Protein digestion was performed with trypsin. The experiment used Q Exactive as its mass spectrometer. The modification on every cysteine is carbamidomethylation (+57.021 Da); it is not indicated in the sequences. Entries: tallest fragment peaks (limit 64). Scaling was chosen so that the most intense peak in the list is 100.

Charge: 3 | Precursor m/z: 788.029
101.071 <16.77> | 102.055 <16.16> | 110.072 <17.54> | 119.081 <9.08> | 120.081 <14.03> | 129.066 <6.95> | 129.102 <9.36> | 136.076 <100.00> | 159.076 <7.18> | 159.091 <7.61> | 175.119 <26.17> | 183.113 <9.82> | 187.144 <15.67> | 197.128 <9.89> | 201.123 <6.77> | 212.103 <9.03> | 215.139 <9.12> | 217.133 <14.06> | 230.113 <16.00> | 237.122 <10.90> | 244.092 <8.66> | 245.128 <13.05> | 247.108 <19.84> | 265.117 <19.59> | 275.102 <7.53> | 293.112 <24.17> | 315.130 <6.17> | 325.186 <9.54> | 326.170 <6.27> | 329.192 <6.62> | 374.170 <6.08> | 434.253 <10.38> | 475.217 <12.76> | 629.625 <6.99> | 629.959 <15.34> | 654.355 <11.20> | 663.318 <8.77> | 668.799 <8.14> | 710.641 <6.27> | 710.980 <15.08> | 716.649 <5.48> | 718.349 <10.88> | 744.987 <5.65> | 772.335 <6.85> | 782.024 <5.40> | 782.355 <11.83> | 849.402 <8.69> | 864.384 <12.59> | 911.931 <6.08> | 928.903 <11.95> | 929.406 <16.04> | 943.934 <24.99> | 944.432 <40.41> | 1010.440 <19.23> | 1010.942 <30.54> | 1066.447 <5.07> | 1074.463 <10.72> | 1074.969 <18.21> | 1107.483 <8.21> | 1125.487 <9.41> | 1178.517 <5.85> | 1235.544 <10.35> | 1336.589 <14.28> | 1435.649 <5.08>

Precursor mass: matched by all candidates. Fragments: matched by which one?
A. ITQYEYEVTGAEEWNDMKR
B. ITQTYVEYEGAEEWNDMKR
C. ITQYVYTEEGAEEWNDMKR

Candidate A, ITQYEYEVTGAEEWNDMKR. Ion matches (b and y): 15 for A, 10 for B and 11 for C.

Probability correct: 99%
Ions assigned:
175.119  y1 +R
434.253  y3 +MK
663.318  y5 +ND
849.402  y6 +W
1107.483  y8 +EE
1178.517  y9 +A
1235.544  y10 +G
1336.589  y11 +T
668.799  y11^2
1435.649  y12 +V
864.384  y14^2 +YE
928.903  y15^2 +E
1010.440  y16^2 +Y
1074.463  y17^2 +Q
716.649  y17^3
215.139  b2 +IT
197.128  b2-H2O
325.186  b3-H2O
326.170  b3-NH3
187.144  a2
782.024  parent-H2O^3
782.355  parent-NH3^3
129.066  internal-GA
159.076  internal-TG
183.113  internal-VT-H2O
201.123  internal-VT
212.103  internal-TQ-H2O
230.113  internal-TQ
265.117  internal-YE-CO
275.102  internal-YE-H2O
293.112  internal-YE
101.071  Imm-Q
102.055  Imm-E
136.076  Imm-Y
159.091  Imm-W
929.406  y15^2 iso1
1010.942  y16^2 iso1
1074.969  y17^2 iso1